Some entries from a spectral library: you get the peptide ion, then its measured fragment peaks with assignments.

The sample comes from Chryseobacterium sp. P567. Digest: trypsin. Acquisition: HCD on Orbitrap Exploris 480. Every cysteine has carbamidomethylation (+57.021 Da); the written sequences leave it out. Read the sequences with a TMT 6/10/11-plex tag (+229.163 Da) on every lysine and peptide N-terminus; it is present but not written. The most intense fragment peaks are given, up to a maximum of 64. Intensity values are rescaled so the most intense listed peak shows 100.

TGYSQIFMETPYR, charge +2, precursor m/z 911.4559
1. 112.09,6% = Imm-R-NH3
2. 120.08,25% = Imm-F
3. 136.08,12% = Imm-Y
4. 158.09,10% = y1-NH3
5. 173.15,8%
6. 175.12,59% = y1
7. 175.16,12%
8. 188.16,11%
9. 202.08,14%
10. 230.17,81% = whole tag
11. 233.13,16% = int PY-CO
12. 261.12,12% = int PY
13. 278.15,7%
14. 287.19,9%
15. 303.22,21% = a1
16. 321.16,13% = y2-NH3
17. 331.22,32% = b1
18. 375.20,6%
19. 388.24,25% = b2
20. 418.21,52% = y3-NH3
21. 435.23,29% = y3
22. 440.24,7%
23. 492.26,16%
24. 519.26,9% = y4-NH3
25. 523.31,24% = a3
26. 536.28,56% = y4
27. 551.30,28% = b3
28. 638.33,17% = b4
29. 665.33,7% = y5
30. 738.40,13% = a5
31. 766.39,59% = b5
32. 796.36,11% = y6
33. 851.48,11% = a6
34. 879.48,48% = b6
35. 889.44,8%
36. 889.94,66%
37. 902.95,35% = precursor-NH3 2+
38. 943.43,20% = y7
39. 1026.54,32% = b7
40. 1027.55,33% = b7 isotope
41. 1056.52,10% = y8
42. 1057.52,13%
43. 1157.59,14% = b8
44. 1158.59,18% = b8 isotope
45. 1184.58,7% = y9
46. 1185.58,10%
47. 1259.63,7%
48. 1271.61,12% = y10
49. 1272.61,25%
50. 1286.63,20% = b9
51. 1287.63,35%
52. 1344.66,8%
53. 1387.67,9% = b10
54. 1388.68,17%
55. 1435.67,11%
56. 1491.69,13% = y12
57. 1492.69,42%
58. 1593.74,29%
59. 1620.76,9%
60. 1621.75,12%
61. 1647.77,11%
62. 1663.78,7%
63. 1664.78,51%
64. 1665.78,100%
Conf.: very strong, 99%

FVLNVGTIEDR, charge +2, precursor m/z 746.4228
1. 110.07,3%
2. 112.09,7% = Imm-R-NH3
3. 116.07,5%
4. 120.08,6% = Imm-F
5. 148.30,4%
6. 158.09,11% = y1-NH3
7. 175.12,100% = y1
8. 175.16,4%
9. 176.16,5%
10. 187.14,3% = int TI-CO
11. 188.16,6%
12. 202.08,19%
13. 215.14,3% = int TI
14. 230.17,71% = whole tag
15. 273.12,11% = y2-NH3
16. 290.15,45% = y2
17. 327.20,3% = int VLN
18. 349.24,23% = a1
19. 376.28,5%
20. 377.24,60% = b1
21. 384.15,6%
22. 401.76,5%
23. 402.16,4% = y3-NH3
24. 419.19,4% = y3
25. 430.26,5%
26. 447.31,3%
27. 448.31,14% = a2
28. 476.31,48% = b2
29. 514.33,3%
30. 515.24,3% = y4-NH3
31. 532.27,4% = y4
32. 561.40,4% = a3
33. 589.39,31% = b3
34. 633.32,3% = y5
35. 675.44,4% = a4
36. 690.34,19% = y6
37. 703.43,52% = b4
38. 724.41,7%
39. 737.42,14% = precursor-H2O 2+
40. 737.91,15% = precursor-NH3 2+
41. 774.51,7% = a5
42. 789.41,11% = y7
43. 802.50,22% = b5
44. 859.52,15% = b6
45. 886.43,6% = y8-NH3
46. 903.45,24% = y8
47. 916.54,5%
48. 932.57,4% = a7
49. 942.56,11% = b7-H2O
50. 943.55,4% = b7-NH3
51. 960.57,26% = b7
52. 1016.54,41% = y9
53. 1055.64,4% = b8-H2O
54. 1073.65,6% = b8
55. 1115.60,39% = y10
56. 1160.60,3%
57. 1202.70,12% = b9
58. 1262.67,24%
59. 1290.68,3%
60. 1316.69,7%
61. 1317.71,24% = b10
62. 1319.70,4%
63. 1333.71,38%
64. 1334.71,86%
Conf.: very strong, 99%

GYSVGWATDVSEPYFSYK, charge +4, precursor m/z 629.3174
1. 120.08,89% = Imm-F
2. 132.08,7%
3. 136.08,44% = Imm-Y
4. 159.09,84% = Imm-W
5. 187.09,11%
6. 187.11,11% = int SV
7. 199.07,7% = int TD-H2O
8. 202.08,24%
9. 207.11,7% = int FS-CO
10. 216.11,9% = int GW-CO
11. 217.08,16% = int TD
12. 223.11,11%
13. 230.17,30% = whole tag
14. 233.13,35% = int PY-CO
15. 235.11,5% = int FS
16. 244.11,14% = int GW
17. 261.12,16% = int PY
18. 270.11,10% = int ATD-H2O
19. 283.14,4%
20. 288.12,6% = int ATD
21. 301.21,21%
22. 314.13,7% = int SEP
23. 316.15,5% = int TDV
24. 376.28,74% = y1
25. 385.17,5%
26. 386.30,5%
27. 414.29,25%
28. 440.23,10%
29. 450.25,11% = b2
30. 471.31,5%
31. 475.75,6%
32. 489.36,5%
33. 497.33,11%
34. 515.34,72%
35. 516.30,5%
36. 517.28,9% = y6 2+
37. 519.28,6% = b3-H2O
38. 537.29,32% = b3
39. 539.34,54% = y2
40. 574.78,10%
41. 583.38,6%
42. 584.36,6%
43. 585.35,16%
44. 587.33,5%
45. 601.39,66%
46. 608.36,17% = y3-H2O
47. 611.37,41%
48. 619.36,5%
49. 624.32,7%
50. 626.37,95% = y3
51. 636.35,43% = b4
52. 658.83,8%
53. 692.38,5%
54. 693.38,100% = b5
55. 755.43,5% = y4-H2O
56. 762.40,5%
57. 773.44,48% = y4
58. 821.44,11%
59. 851.46,14% = a6
60. 879.45,32% = b6
61. 936.50,11% = y5
62. 950.49,14% = b7
63. 1033.55,34% = y6
64. 1166.57,13% = b9
Conf.: very strong, 99%

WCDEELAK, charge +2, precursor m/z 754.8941
1. 118.05,2%
2. 121.51,2%
3. 150.19,4%
4. 150.30,2%
5. 150.52,3%
6. 173.15,5%
7. 175.16,7%
8. 186.15,4%
9. 188.16,7%
10. 202.08,35%
11. 229.17,3%
12. 230.17,100% = whole tag
13. 276.06,2% = int CD
14. 330.27,2%
15. 376.24,2%
16. 376.28,37% = y1
17. 388.25,13% = a1
18. 405.11,3% = int CDE
19. 416.25,26% = b1
20. 447.31,27% = y2
21. 534.15,2% = int CDEE
22. 548.28,5% = a2
23. 560.40,22% = y3
24. 576.28,10% = b2
25. 593.30,2%
26. 594.29,3%
27. 619.32,3%
28. 671.43,2% = y4-H2O
29. 676.33,2%
30. 689.44,17% = y4
31. 691.31,53% = b3
32. 693.36,2%
33. 709.39,6%
34. 721.92,2%
35. 731.89,2%
36. 745.89,9% = precursor-H2O 2+
37. 746.38,4% = precursor-NH3 2+
38. 792.36,5% = a4
39. 800.47,5% = y5-H2O
40. 818.48,39% = y5
41. 818.58,2%
42. 820.35,19% = b4
43. 915.50,2% = y6-H2O
44. 921.39,9% = a5
45. 933.51,14% = y6
46. 939.42,2%
47. 949.39,39% = b5
48. 1034.48,6% = a6
49. 1062.47,30% = b6
50. 1076.51,3% = y7-NH3
51. 1093.54,33% = y7
52. 1105.51,3% = a7
53. 1133.51,22% = b7
54. 1150.54,2%
55. 1151.53,7%
56. 1194.53,2%
57. 1279.62,23%
58. 1333.64,8%
59. 1334.63,8%
60. 1335.66,2%
61. 1336.63,6%
62. 1350.66,27%
63. 1351.66,83%
64. 1354.66,48%
Conf.: very strong, 99%

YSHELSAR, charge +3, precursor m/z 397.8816
1. 110.07,100% = Imm-H
2. 111.06,7%
3. 112.09,3% = Imm-R-NH3
4. 114.07,2%
5. 115.09,3%
6. 116.07,4%
7. 136.08,3% = Imm-Y
8. 158.09,9% = y1-NH3
9. 159.08,3% = int SA
10. 175.12,24% = y1
11. 179.09,3%
12. 197.10,2%
13. 197.13,4%
14. 202.08,16%
15. 215.14,3% = int EL-CO
16. 229.13,7% = y2-NH3
17. 230.17,19% = whole tag
18. 243.13,2% = int EL
19. 246.16,4% = y2
20. 251.65,2%
21. 257.17,7%
22. 266.69,5%
23. 286.16,9%
24. 294.67,2%
25. 295.17,62%
26. 300.16,4% = b3-H2O 2+
27. 309.17,20% = b3 2+
28. 312.16,2%
29. 316.16,8% = y3-NH3
30. 333.19,26% = y3
31. 356.69,4% = y6 2+
32. 359.69,5%
33. 363.20,2%
34. 365.24,5% = a1
35. 373.69,15% = b4 2+
36. 376.28,13%
37. 376.89,9%
38. 386.21,2%
39. 391.88,5% = precursor-H2O 3+
40. 393.23,23% = b1
41. 400.21,2% = y7 2+
42. 428.26,2% = y4-H2O
43. 429.25,3% = y4-NH3
44. 436.28,2%
45. 446.27,43% = y4
46. 450.26,2%
47. 452.27,10% = a2
48. 462.26,12% = b2-H2O
49. 464.74,2% = b6-H2O 2+
50. 479.28,5%
51. 480.27,53% = b2
52. 513.33,5%
53. 530.29,2%
54. 533.30,7%
55. 557.31,8% = y5-H2O
56. 558.30,2%
57. 575.31,33% = y5
58. 589.33,6% = a3
59. 599.32,2% = b3-H2O
60. 616.33,5%
61. 617.32,14% = b3
62. 712.38,2% = y6
63. 746.37,3% = b4
64. 799.41,2% = y7
Conf.: very strong, 99%